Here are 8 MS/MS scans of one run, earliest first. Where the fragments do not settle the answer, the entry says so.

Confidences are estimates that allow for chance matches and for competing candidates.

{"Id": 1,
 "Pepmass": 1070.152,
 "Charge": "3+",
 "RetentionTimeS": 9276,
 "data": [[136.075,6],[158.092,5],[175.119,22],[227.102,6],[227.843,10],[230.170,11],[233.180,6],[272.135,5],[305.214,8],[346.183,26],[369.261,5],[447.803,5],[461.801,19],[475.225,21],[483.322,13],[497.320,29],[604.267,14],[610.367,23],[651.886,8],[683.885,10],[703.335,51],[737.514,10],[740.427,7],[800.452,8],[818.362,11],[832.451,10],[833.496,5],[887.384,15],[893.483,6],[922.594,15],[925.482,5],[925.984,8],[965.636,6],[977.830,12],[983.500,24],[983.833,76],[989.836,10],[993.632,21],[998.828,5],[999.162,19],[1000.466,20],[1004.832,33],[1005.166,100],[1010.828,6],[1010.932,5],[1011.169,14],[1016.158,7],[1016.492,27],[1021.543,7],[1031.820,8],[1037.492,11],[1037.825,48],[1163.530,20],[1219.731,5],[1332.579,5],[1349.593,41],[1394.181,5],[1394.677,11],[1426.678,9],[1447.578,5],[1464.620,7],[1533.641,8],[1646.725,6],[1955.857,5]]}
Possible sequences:
1. [TMTpro]-K[TMTpro]ANAPEM[Oxidation]LS[Phospho]DGEYIS[Phospho]DVEEGNR (prob. 0.99)
Modifications: a TMTpro tag on the N-terminus, a TMTpro tag on K1, oxidation on M7, phosphorylation on S9 and phosphorylation on S15; Stretches of unproven order: A2-N3, P5-E6, S9-D10, G11-S15, G20-N21
Peak identities: 175.119 = y1; 346.183 = y3; 475.225 = y4; 604.267 = y5; 703.335 = y6; 818.362 = y7; 1447.578 = y12; 737.514 = b1; 369.261 = b1^2+; 922.594 = b3; 461.801 = b3^2+; 993.632 = b4; 497.320 = b4^2+; 1219.731 = b6; 610.367 = b6^2+; 683.885 = b7^2+; 740.427 = b8^2+; 158.092 = y1-NH3; 272.135 = y2-NH3; 887.384 = y8-H3PO4; 1000.466 = y9-H3PO4; 1163.530 = y10-H3PO4; 1349.593 = y12-H3PO4; 1464.620 = y13-H3PO4; 832.451 = b10-H3PO4^2+; 925.482 = b12-H3PO4^2+; 965.636 = a4; 1037.492 = prec-H3PO4^3+; 227.102 = internal PE; 136.075 = immonium Y; 305.214 = whole tag; 925.984 = b12-H3PO4^2+ iso1

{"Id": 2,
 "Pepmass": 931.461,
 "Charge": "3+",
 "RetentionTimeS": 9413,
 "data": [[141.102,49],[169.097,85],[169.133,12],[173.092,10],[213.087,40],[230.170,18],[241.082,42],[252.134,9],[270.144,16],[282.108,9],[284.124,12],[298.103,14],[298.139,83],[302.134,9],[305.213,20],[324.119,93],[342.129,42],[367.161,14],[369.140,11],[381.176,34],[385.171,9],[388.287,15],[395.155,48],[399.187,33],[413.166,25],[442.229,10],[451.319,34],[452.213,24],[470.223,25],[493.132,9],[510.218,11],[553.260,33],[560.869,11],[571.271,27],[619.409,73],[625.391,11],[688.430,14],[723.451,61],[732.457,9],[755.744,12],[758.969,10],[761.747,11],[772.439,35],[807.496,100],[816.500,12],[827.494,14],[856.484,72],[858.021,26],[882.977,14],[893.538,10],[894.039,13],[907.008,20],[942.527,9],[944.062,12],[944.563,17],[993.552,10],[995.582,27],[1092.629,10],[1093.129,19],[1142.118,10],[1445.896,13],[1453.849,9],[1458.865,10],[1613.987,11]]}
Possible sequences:
1. [Acetyl]-S[Phospho]ETAPAETATPAPVEK[TMTpro]S[Phospho]PAK[TMTpro] (prob. 0.75)
2. [Acetyl]-SET[Phospho]APAETATPAPVEK[TMTpro]S[Phospho]PAK[TMTpro] (prob. 0.25)
The site of the modification is ambiguous.
Peak identities for the first candidate: 451.319 = y1; 619.409 = y3; 772.439 = y8^2+; 856.484 = y10^2+; 907.008 = y11^2+; 942.527 = y12^2+; 688.430 = y4-H3PO4; 560.869 = y5-H3PO4^2+; 625.391 = y6-H3PO4^2+; 1445.896 = y8-H3PO4; 723.451 = y8-H3PO4^2+; 758.969 = y9-H3PO4^2+; 1613.987 = y10-H3PO4; 807.496 = y10-H3PO4^2+; 858.021 = y11-H3PO4^2+; 893.538 = y12-H3PO4^2+; 944.062 = y13-H3PO4^2+; 1092.629 = y16-H3PO4^2+; 241.082 = b2-H3PO4; 342.129 = b3-H3PO4; 413.166 = b4-H3PO4; 493.132 = b4-H2O; 510.218 = b5-H3PO4; 141.102 = internal AP-CO; 169.097 = internal AP; 173.092 = internal TA; 252.134 = internal TAP-H2O; 270.144 = internal TAP; 284.124 = internal ETA-H2O; 298.139 = internal PAE; 302.134 = internal ETA; 399.187 = internal ETAP; 470.223 = internal PAETA; 571.271 = internal PAETAT; 305.213 = whole tag; 894.039 = y12-H3PO4^2+ iso1; 944.563 = y13-H3PO4^2+ iso1; 1093.129 = y16-H3PO4^2+ iso1

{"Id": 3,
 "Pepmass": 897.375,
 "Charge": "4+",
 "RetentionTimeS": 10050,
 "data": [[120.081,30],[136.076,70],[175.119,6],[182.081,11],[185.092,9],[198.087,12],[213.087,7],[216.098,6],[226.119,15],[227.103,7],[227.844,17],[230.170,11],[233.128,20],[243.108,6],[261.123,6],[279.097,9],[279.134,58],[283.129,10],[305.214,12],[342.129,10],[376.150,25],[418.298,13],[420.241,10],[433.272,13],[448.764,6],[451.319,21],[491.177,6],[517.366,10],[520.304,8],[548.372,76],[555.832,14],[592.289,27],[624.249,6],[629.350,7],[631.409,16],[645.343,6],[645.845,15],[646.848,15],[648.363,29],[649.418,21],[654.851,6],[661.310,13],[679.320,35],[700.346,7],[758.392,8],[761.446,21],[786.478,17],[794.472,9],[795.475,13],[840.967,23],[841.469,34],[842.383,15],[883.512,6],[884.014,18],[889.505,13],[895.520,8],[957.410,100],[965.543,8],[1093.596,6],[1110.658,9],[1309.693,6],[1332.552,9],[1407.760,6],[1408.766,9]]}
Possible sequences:
1. [TMTpro]-DGDSYDPYDFS[Phospho]DT[Phospho]EEEM[Oxidation]PQVHTPK[TMTpro] (prob. 0.90)
2. [TMTpro]-DGDSYDPY[Phospho]DFS[Phospho]DTEEEM[Oxidation]PQVHTPK[TMTpro] (prob. 0.05)
The site of the modification is ambiguous.
Modifications: a TMTpro tag on the N-terminus, phosphorylation on S11, phosphorylation on T13, oxidation on M17 and a TMTpro tag on K24; Stretches of unproven order: G2-D3, P7-D9, F10-E14, P18-V20
Peak identities for the first candidate: 451.319 = y1; 548.372 = y2; 649.418 = y3; 786.478 = y4; 1110.658 = y7; 555.832 = y7^2+; 629.350 = y8^2+; 758.392 = y10^2+; 420.241 = b1; 592.289 = b3; 679.320 = b4; 842.383 = b5; 957.410 = b6; 1332.552 = b9; 631.409 = y3-H2O; 661.310 = b4-H2O; 185.092 = internal DP-CO; 213.087 = internal DP; 226.119 = internal PQ; 233.128 = internal PY-CO; 261.123 = internal PY; 279.097 = internal YD; 376.150 = internal YDP; 491.177 = internal DPYD; 120.081 = immonium F; 136.076 = immonium Y; 305.214 = whole tag

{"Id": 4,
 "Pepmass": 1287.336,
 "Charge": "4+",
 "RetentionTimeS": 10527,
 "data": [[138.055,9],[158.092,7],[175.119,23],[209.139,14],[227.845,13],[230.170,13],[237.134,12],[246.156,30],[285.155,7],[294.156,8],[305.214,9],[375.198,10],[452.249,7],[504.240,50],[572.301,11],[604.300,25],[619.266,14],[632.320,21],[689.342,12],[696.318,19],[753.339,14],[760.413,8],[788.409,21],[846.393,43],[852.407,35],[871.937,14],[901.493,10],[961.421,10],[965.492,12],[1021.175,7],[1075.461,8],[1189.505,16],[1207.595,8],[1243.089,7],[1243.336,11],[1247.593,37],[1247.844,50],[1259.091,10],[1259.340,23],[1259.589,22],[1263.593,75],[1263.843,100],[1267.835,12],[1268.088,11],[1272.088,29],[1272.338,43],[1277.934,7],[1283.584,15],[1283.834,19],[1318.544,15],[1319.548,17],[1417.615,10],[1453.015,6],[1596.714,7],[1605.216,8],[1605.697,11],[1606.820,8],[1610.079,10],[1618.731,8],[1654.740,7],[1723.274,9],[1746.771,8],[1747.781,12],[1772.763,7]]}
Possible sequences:
1. [TMTpro]-M[Oxidation]ENGVLGNALEGVHVEEEEGEK[TMTpro]T[Phospho]EDESLVENNDNIDEEAR (prob. 0.70)
2. [TMTpro]-M[Oxidation]ENGVLGNALEGVHVEEEEGEK[TMTpro]TEDES[Phospho]LVENNDNIDEEAR (prob. 0.20)
The site of the modification is ambiguous.
Peak identities for the first candidate: 175.119 = y1; 246.156 = y2; 375.198 = y3; 504.240 = y4; 619.266 = y5; 846.393 = y7; 961.421 = y8; 1075.461 = y9; 1189.505 = y10; 1318.544 = y11; 1417.615 = y12; 1746.771 = y15; 452.249 = b1; 1272.088 = b21^2+; 158.092 = y1-NH3; 1263.593 = b21-NH3^2+; 285.155 = internal LGN; 294.156 = internal GVH; 305.214 = whole tag; 1319.548 = y11 iso1; 1747.781 = y15 iso1

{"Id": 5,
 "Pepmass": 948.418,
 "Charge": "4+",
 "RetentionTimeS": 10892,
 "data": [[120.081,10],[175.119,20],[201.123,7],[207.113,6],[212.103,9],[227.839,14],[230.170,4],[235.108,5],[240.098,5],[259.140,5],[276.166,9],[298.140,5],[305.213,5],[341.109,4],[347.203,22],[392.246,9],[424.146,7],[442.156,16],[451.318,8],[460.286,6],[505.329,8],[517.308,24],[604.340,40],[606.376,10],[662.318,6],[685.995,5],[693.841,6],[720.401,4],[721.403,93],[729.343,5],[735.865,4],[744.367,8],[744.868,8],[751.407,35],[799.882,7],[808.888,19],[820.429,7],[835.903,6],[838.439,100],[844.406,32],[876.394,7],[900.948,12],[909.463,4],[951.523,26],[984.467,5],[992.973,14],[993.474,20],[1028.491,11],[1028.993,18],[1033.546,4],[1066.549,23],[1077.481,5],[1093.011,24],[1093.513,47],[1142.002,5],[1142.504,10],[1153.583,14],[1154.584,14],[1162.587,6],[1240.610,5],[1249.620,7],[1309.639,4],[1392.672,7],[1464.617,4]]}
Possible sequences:
1. [TMTpro]-SLTDPSQESHTEAIS[Phospho]DAETS[Phospho]SSDISFSGIATR (prob. 0.70)
2. [TMTpro]-SLTDPSQESHTEAIS[Phospho]DAETSS[Phospho]SDISFSGIATR (prob. 0.20)
3. [TMTpro]-SLTDPSQESHTEAIS[Phospho]DAET[Phospho]SSSDISFSGIATR (prob. 0.05)
The site of the modification is ambiguous.
Peak identities for the first candidate: 175.119 = y1; 276.166 = y2; 347.203 = y3; 460.286 = y4; 517.308 = y5; 604.340 = y6; 751.407 = y7; 838.439 = y8; 951.523 = y9; 1066.549 = y10; 1153.583 = y11; 1240.610 = y12; 392.246 = b1; 505.329 = b2; 606.376 = b3; 721.403 = b4; 1033.546 = b7; 1162.587 = b8; 1249.620 = b9; 693.841 = b10^2+; 744.367 = b11^2+; 808.888 = b12^2+; 844.406 = b13^2+; 900.948 = b14^2+; 1077.481 = b17^2+; 1142.002 = b18^2+; 259.140 = y2-NH3; 820.429 = y8-H2O; 1309.639 = y13-H3PO4; 799.882 = b12-H2O^2+; 992.973 = b16-H3PO4^2+; 1028.491 = b17-H3PO4^2+; 1093.011 = b18-H3PO4^2+; 201.123 = internal IS; 207.113 = internal SF-CO; 235.108 = internal SF; 120.081 = immonium F; 305.213 = whole tag; 744.868 = b11^2+ iso1; 993.474 = b16-H3PO4^2+ iso1; 1028.993 = b17-H3PO4^2+ iso1; 1093.513 = b18-H3PO4^2+ iso1; 1142.504 = b18^2+ iso1; 1154.584 = y11 iso1

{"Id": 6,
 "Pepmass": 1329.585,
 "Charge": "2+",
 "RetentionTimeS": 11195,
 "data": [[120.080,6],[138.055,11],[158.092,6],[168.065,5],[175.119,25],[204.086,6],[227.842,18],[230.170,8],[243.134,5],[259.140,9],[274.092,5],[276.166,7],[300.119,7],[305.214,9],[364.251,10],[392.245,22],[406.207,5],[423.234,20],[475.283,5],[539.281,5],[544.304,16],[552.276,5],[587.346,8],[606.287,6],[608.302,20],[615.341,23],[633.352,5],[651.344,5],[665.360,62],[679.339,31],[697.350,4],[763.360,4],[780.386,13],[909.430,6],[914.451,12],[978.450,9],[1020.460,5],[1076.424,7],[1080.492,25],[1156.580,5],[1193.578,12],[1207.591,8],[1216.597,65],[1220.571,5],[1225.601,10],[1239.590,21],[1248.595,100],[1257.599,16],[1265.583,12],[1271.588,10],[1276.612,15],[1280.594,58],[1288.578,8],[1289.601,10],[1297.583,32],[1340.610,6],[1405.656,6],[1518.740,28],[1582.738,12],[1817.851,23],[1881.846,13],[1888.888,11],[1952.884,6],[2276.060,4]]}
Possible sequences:
1. [TMTpro]-SM[Oxidation]S[Phospho]APSDLEM[Oxidation]IGNEDLEFTR (prob. 0.95)
Modifications: a TMTpro tag on the N-terminus, oxidation on M2, phosphorylation on S3 and oxidation on M10; Stretches of unproven order: P5-D7, L8-E9, G12-N13
Peak identities: 175.119 = y1; 276.166 = y2; 423.234 = y3; 552.276 = y4; 665.360 = y5; 780.386 = y6; 909.430 = y7; 1080.492 = y9; 1193.578 = y10; 1340.610 = y11; 1582.738 = y13; 1881.846 = y16; 1952.884 = y17; 392.245 = b1; 539.281 = b2; 1076.424 = b7; 158.092 = y1-NH3; 259.140 = y2-NH3; 406.207 = y3-NH3; 763.360 = y6-NH3; 1276.612 = y11-CH4SO; 1405.656 = y12-CH4SO; 1518.740 = y13-CH4SO; 1817.851 = y16-CH4SO; 1888.888 = y17-CH4SO; 475.283 = b2-CH4SO; 608.302 = b3-H3PO4; 679.339 = b4-H3PO4; 978.450 = b7-H3PO4; 1220.571 = b9-H3PO4; 364.251 = a1; 1280.594 = prec-H3PO4^2+; 1297.583 = prec-CH4SO^2+; 243.134 = internal LE; 300.119 = internal PSD; 120.080 = immonium F; 305.214 = whole tag

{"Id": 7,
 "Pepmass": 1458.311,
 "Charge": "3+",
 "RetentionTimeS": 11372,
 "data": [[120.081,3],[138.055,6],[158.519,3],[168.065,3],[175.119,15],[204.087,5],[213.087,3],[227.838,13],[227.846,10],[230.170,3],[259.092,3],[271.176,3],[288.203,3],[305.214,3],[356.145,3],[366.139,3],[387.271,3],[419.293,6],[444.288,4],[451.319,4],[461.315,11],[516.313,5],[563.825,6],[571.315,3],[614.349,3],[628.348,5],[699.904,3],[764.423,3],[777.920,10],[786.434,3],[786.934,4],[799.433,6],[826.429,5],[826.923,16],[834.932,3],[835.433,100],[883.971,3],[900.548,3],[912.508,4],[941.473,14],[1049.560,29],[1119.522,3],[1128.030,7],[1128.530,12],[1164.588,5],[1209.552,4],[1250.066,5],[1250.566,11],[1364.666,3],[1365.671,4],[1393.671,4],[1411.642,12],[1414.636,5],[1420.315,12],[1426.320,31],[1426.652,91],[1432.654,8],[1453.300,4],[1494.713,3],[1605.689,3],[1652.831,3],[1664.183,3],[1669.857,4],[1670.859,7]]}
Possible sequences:
1. [TMTpro]-RPWRPEEAVEDPDEEDEDNTS[Phospho]EAENGFSLEEVLR (prob. 0.60)
2. [TMTpro]-RPWRPEEAVEDPDEEDEDNT[Phospho]SEAENGFSLEEVLR (prob. 0.20)
3. [TMTpro]-RPWRPEEAVEDPDEEDEDNTSEAENGFS[Phospho]LEEVLR (prob. 0.10)
The site of the modification is ambiguous.
Peak identities for the first candidate: 175.119 = y1; 288.203 = y2; 387.271 = y3; 516.313 = y4; 1049.560 = y9; 461.315 = b1; 900.548 = b4; 563.825 = b6^2+; 628.348 = b7^2+; 777.920 = b10^2+; 1669.857 = b11; 835.433 = b11^2+; 941.473 = b13^2+; 1128.030 = b16^2+; 1250.066 = b18^2+; 271.176 = y2-NH3; 1652.831 = b11-NH3; 826.429 = b11-H2O^2+; 826.923 = b11-NH3^2+; 1119.522 = b16-NH3^2+; 213.087 = internal DP; 259.092 = internal EE; 356.145 = internal PEE; 120.081 = immonium F; 305.214 = whole tag; 1128.530 = b16^2+ iso1; 1250.566 = b18^2+ iso1; 1670.859 = b11 iso1

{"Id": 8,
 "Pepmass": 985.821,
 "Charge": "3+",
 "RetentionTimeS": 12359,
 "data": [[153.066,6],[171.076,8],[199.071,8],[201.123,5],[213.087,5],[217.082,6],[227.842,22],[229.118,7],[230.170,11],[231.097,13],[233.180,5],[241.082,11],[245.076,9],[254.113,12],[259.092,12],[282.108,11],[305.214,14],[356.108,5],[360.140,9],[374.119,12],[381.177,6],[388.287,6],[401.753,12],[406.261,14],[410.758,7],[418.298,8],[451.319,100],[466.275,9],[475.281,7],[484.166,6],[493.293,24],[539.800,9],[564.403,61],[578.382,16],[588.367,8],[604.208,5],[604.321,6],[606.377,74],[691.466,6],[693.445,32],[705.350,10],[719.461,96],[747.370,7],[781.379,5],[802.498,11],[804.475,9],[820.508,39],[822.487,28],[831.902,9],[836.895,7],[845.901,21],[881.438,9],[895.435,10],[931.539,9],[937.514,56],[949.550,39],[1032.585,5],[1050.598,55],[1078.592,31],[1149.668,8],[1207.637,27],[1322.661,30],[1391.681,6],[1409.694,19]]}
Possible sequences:
1. [TMTpro]-TSLITEEEDSTS[Phospho]EVLDEELK[TMTpro] (prob. 0.80)
2. [TMTpro]-TSLITEEEDST[Phospho]SEVLDEELK[TMTpro] (prob. 0.15)
The site of the modification is ambiguous.
Peak identities for the first candidate: 451.319 = y1; 564.403 = y2; 693.445 = y3; 822.487 = y4; 937.514 = y5; 1050.598 = y6; 1149.668 = y7; 406.261 = b1; 493.293 = b2; 606.377 = b3; 719.461 = b4; 820.508 = b5; 949.550 = b6; 1078.592 = b7; 1207.637 = b8; 1322.661 = b9; 1409.694 = b10; 804.475 = y4-H2O; 1032.585 = y6-H2O; 475.281 = b2-H2O; 588.367 = b3-H2O; 802.498 = b5-H2O; 931.539 = b6-H2O; 1391.681 = b10-H2O; 578.382 = a3; 691.466 = a4; 201.123 = internal SL; 213.087 = internal TE-H2O; 217.082 = internal ED-CO; 229.118 = internal EV; 231.097 = internal TE; 241.082 = internal EE-H2O; 245.076 = internal ED; 259.092 = internal EE; 356.108 = internal EED-H2O; 360.140 = internal TEE; 374.119 = internal EED; 305.214 = whole tag

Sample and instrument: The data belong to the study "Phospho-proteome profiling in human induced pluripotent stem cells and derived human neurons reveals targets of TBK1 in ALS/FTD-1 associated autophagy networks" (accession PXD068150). Sampled organism(s): Homo sapiens. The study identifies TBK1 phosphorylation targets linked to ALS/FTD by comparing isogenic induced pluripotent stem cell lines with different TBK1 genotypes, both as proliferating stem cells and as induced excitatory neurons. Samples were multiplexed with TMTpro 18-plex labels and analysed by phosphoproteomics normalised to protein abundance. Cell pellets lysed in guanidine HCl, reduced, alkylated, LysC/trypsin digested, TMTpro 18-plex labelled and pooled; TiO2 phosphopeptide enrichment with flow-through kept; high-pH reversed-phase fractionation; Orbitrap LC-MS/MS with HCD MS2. Sample conditions: method: TMTpro 18-plex, Orbitrap HCD MS2. Proteins were cut into peptides with trypsin. The method of fragmentation was HCD.